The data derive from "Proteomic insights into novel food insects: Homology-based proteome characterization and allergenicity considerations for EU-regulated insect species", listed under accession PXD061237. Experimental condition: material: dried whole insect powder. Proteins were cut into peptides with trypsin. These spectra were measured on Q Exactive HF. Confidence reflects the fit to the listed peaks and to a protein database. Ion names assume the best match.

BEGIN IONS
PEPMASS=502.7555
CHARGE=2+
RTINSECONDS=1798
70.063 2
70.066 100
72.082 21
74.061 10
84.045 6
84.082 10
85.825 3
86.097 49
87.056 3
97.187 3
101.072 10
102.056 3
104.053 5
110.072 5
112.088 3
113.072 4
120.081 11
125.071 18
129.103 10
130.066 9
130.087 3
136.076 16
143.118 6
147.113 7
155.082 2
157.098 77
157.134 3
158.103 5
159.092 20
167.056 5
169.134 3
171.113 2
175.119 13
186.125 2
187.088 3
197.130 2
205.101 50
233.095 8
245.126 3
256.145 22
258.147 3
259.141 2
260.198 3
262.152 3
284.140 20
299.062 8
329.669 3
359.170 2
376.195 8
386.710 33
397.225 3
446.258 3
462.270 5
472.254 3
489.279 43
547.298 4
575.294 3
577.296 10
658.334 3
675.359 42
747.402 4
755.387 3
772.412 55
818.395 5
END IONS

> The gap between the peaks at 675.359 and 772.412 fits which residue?
The observed gap, 97.053, agrees with the residue mass of proline (P), 97.053.

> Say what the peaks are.
70.066 is imm. P, 772.412 is y6, 205.101 is a2, 86.097 is imm. L/I, 489.279 is y4, 675.359 is y5, 386.710 is y6 2+, 256.145 is internal PW-CO, 159.092 is imm. W, 284.140 is internal PW, 175.119 is y1, 74.061 is a1, 376.195 is y3, 233.095 is b2, 104.053 is imm. M, 755.387 is y6-NH3, 87.056 is imm. N, 112.088 is imm. R-NH3, 397.225 is internal PWL, 245.126 is y2-NH3, 472.254 is y4-NH3, 658.334 is y5-NH3, 262.152 is y2, 329.669 is y5-NH3 2+, 359.170 is y3-NH3

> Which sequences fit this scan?
TMPWLNSR (confidence 99%)

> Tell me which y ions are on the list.
y1, y2, y3, y4, y5 and y6.

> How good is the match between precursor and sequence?
m/z (calc) = 502.7527; error = +5.5 ppm.

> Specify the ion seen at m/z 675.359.
That's y5 at m/z 675.359, in other words the last 5 residues (WLNSR), charge 1+.